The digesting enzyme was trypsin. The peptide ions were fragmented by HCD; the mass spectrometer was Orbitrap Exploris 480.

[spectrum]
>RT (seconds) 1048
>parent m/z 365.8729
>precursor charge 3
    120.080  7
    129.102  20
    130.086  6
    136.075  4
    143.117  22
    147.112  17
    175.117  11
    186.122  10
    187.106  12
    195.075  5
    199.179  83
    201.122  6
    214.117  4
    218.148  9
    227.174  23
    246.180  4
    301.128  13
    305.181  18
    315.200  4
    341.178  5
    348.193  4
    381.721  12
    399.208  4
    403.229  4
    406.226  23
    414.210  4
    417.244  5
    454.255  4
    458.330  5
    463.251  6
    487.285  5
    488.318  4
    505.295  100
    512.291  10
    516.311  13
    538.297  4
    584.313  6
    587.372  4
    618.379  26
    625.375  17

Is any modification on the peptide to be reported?
Negative.

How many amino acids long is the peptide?
9 residues.

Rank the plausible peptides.
AVYHILSHR (0.99)

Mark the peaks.
136.075 [immonium Y], 143.117 [a2+], 175.117 [y1+], 381.721 [y6++], 399.208 [y3+], 463.251 [y7++], 512.291 [y4+], 584.313 [b5+], 625.375 [y5+]

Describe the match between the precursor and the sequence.
Taking 365.8734 as the calculated m/z, the error equals -1.5 ppm.

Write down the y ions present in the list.
y1, y3, y4, y5, y6 and y7.

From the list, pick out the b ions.
b5.